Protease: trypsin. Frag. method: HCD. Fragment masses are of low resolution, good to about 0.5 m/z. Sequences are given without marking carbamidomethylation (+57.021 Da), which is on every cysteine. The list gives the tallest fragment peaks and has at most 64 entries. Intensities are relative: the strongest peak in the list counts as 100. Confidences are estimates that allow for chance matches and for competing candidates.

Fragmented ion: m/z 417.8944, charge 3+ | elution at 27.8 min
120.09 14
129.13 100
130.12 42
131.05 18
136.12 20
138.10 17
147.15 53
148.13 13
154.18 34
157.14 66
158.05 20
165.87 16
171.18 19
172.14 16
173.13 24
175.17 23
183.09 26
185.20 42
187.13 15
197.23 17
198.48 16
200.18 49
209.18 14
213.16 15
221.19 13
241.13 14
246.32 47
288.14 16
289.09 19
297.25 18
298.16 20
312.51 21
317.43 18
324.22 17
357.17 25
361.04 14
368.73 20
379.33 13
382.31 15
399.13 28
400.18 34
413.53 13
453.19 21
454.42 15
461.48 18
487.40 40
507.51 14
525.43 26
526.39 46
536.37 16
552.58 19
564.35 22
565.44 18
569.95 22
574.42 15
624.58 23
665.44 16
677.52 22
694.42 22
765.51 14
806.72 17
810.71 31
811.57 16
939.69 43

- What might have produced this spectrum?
  LAQEGEHLQVK
ID confidence: 99%

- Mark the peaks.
  129.13  y1-H2O+
147.15  y1+
157.14  a2+
185.20  b2+
209.18  y5+++
246.32  y2+
487.40  y4+
569.95  y10++
624.58  y5+
765.51  b7+
810.71  y7+
811.57  y7+ M+1
939.69  y8+

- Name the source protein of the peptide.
  DUF2171 domain-containing protein (DR_1261, Q9RUW9), residues 17 to 27.